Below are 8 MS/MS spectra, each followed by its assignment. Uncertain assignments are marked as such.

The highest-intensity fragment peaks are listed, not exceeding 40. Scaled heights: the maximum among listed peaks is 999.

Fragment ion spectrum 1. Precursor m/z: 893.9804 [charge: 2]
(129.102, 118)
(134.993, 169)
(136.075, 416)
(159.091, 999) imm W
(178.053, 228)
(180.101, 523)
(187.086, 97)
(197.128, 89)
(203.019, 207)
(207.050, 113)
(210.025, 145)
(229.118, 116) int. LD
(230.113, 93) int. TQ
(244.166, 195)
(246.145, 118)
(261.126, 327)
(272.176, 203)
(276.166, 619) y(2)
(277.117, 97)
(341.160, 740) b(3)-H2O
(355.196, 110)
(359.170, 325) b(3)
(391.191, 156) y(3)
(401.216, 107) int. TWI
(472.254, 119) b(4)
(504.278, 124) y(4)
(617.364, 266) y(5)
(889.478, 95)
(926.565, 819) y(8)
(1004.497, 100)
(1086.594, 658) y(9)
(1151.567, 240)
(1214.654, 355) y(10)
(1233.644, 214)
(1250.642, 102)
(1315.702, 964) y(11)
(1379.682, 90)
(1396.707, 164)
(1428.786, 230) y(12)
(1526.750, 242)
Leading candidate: ATWITQC(cam)PLVLLDTR (99%)
Mass error: +0.8 ppm | Backbone bonds with an ion: 9 of 14

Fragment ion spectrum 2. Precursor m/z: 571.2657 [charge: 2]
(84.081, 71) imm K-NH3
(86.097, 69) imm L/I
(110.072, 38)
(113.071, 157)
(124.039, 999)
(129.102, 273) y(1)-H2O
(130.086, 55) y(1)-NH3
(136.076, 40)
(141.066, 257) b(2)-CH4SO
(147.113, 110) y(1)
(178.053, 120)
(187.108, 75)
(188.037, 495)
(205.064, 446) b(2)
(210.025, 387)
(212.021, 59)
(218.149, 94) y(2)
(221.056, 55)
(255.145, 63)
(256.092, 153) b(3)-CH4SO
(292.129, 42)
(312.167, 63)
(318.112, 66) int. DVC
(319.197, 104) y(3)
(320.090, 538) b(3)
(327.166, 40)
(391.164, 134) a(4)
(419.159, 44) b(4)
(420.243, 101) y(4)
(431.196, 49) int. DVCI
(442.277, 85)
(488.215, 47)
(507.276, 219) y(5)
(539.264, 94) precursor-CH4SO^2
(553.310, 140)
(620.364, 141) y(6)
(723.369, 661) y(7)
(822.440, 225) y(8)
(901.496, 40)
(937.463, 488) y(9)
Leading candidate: GM(ox)DVCISTTAK (99%)
Mass error: +1.2 ppm | Backbone bonds with an ion: 9 of 10 | Species: Arabidopsis thaliana

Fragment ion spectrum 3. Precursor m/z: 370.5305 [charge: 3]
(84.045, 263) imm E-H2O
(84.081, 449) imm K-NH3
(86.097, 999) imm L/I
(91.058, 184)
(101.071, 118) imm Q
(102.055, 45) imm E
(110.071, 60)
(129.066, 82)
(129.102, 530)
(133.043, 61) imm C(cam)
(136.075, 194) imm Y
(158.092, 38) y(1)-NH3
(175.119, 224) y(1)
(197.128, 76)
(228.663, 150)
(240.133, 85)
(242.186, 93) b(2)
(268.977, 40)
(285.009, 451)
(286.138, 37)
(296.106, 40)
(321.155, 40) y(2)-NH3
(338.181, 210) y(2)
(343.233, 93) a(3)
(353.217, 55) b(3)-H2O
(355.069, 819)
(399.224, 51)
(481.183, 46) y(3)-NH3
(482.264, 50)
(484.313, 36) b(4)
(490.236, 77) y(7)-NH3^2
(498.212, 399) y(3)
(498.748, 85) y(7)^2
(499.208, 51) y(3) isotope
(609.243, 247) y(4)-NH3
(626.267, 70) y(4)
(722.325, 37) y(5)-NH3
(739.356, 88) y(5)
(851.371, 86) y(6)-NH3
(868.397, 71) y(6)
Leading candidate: LKEIQC(cam)YR (99%)
Mass error: -0.2 ppm | Backbone bonds with an ion: 7 of 7 | Species: Arabidopsis thaliana

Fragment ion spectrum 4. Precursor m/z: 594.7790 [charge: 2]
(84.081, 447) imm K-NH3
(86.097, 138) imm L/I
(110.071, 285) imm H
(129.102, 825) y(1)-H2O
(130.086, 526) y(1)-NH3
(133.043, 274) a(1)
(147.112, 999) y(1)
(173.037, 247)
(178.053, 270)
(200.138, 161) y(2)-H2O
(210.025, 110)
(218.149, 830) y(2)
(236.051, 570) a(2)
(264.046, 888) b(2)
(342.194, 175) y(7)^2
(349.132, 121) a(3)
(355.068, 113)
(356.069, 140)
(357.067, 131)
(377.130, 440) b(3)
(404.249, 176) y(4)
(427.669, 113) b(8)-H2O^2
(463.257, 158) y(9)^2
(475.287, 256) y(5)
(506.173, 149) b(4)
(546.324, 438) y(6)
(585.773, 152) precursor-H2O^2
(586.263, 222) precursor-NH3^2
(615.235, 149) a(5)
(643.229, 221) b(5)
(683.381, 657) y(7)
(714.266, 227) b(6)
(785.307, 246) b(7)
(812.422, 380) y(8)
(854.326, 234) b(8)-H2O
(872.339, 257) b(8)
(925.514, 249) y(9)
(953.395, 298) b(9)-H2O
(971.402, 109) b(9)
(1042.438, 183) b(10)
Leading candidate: C(cam)CLEHAASVAK (99%)
Mass error: +0.6 ppm | Backbone bonds with an ion: 9 of 10

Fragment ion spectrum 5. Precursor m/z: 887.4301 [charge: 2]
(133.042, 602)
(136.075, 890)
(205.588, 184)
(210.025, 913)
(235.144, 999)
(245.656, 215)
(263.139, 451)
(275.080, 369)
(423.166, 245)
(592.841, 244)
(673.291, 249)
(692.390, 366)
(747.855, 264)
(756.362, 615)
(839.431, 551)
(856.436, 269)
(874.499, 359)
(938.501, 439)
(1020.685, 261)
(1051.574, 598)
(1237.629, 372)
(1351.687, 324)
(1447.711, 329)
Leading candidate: no peptide assigned

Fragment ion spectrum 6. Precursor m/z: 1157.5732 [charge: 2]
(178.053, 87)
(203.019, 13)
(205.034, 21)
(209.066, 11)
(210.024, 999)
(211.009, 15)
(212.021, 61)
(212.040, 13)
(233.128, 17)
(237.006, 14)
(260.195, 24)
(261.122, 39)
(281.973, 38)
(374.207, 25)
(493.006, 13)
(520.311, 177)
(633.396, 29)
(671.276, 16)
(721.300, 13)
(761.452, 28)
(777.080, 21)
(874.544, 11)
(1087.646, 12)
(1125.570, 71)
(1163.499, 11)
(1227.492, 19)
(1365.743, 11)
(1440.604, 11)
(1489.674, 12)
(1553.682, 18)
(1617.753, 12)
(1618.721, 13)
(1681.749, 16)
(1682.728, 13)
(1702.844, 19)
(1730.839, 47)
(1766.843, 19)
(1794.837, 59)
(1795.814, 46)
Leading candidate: not identified

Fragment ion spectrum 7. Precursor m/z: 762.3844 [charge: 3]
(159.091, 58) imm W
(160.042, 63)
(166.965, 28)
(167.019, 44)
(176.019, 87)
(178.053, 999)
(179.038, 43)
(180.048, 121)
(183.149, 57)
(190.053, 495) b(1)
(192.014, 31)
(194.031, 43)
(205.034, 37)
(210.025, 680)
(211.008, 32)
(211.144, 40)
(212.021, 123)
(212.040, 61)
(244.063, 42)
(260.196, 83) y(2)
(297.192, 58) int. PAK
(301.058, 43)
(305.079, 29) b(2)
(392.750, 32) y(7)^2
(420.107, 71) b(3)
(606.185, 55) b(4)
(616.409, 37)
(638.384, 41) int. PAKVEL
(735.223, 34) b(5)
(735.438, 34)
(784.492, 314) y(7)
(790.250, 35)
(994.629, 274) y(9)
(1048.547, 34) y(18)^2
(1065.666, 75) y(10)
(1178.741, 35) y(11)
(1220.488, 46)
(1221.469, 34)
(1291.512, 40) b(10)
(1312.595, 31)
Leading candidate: (ac)-M(ox)DDWEDEKIAPLPAKVELK (99%)
Mass error: +0.7 ppm | Backbone bonds with an ion: 10 of 18

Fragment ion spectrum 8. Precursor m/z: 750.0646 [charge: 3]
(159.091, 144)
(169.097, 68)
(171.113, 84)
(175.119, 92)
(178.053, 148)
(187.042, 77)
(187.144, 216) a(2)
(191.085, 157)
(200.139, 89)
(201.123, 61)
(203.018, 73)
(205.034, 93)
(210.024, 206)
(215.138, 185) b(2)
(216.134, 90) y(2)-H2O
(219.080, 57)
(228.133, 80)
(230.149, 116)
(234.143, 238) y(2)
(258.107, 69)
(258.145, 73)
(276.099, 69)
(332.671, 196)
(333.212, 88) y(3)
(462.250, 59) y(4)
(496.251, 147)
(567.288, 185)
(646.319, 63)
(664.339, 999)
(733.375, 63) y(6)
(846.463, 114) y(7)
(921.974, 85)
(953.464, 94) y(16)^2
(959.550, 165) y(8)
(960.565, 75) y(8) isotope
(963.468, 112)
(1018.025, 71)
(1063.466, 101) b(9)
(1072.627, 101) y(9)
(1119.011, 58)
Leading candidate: ITKDM(ox)AEEELIILRDEVSK (99%)
Mass error: +2.3 ppm | Backbone bonds with an ion: 10 of 18 | Species: Arabidopsis thaliana

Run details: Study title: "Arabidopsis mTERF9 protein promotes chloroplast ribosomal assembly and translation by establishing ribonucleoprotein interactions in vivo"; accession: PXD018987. Organism of origin: Arabidopsis thaliana. The mass spectrometer was Q Exactive.